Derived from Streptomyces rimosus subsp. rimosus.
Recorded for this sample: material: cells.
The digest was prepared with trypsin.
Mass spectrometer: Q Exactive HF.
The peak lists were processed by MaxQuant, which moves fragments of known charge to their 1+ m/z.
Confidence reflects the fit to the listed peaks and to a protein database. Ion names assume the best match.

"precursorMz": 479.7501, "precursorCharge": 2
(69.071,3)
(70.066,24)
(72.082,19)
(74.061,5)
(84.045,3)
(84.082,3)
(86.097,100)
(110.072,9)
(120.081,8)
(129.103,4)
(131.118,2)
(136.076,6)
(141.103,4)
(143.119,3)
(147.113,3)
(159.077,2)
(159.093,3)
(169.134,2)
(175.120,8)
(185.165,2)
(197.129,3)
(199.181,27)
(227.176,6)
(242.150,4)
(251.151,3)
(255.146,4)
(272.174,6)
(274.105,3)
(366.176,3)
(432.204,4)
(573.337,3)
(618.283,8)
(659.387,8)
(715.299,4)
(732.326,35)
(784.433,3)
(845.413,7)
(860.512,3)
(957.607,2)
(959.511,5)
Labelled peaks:
- 175.12: y1 +R
- 272.17: y2 +P
- 432.20: y3 +C[Carbamidomethyl]
- 618.28: y4 +W
- 732.33: y5 +N
- 845.41: y6 +I
- 227.18: b2 +II
- 255.15: y2-17
- 715.30: y5-17
- 199.18: a2
- 70.07: imm(P)
- 86.10: imm(L/I)
- 159.09: imm(W)
Peptide call: IINWC[Carbamidomethyl]PR, high
Mods: carbamidomethylation on C5 | Formula: C43H67N13O10S | Calculated monoisotopic mass: 957.4855 Da | Protein: Valine--tRNA ligase (valS, A0ABY3Z8G7) | Position in protein: 191-197 | Precursor neutral mass: 957.486 Da